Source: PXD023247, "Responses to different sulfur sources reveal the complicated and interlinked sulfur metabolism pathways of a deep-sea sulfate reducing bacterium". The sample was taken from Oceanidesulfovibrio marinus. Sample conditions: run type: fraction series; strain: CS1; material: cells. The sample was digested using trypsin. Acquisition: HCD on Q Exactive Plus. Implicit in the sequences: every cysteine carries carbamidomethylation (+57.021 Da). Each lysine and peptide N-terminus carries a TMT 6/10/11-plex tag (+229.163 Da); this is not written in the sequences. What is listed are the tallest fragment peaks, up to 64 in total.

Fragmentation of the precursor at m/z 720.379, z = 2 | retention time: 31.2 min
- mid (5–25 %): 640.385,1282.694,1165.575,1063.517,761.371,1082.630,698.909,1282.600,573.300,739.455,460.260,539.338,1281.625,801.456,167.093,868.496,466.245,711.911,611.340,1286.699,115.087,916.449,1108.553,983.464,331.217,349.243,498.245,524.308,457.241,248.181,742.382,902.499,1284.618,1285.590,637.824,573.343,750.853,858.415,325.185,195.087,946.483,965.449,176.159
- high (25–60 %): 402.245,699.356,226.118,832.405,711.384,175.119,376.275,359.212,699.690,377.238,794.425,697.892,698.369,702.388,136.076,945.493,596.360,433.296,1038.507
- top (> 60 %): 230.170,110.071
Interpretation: FFSSPQDQVR
Chance of being right: 99%
Could also be: -
Elemental formula: C62[13C]4H99N16[15N]O19 | Monoisotopic mass: 1438.7408 Da | Share of listed intensity explained: 26% | Backbone bonds with an ion: 6 of 9 | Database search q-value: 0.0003 | Protein match: Leucine-binding protein domain-containing protein (DQK91_20595, A0A6P1ZBK3) | Observed mass: 1438.743 Da | Residues whose order the peaks leave open: P5-D7, Q8-V9
Fragment assignments: 175.119: y1; 230.170: whole tag; 349.243: a1; 377.238: b1; 402.245: y3; 524.308: b2; 611.340: b3; 698.369: b4; 742.382: y6; 916.449: y8; 1038.507: b7; 1063.517: y9
Apparently also in the isolation window: ETLEVTYK (2+), giving 376.275: y1; 460.260: b2; 539.338: y2; 573.343: b3; 640.385: y3; 702.388: b4; 739.455: y4; 801.456: b5; 868.496: y5; 902.499: b6; 1082.630: y7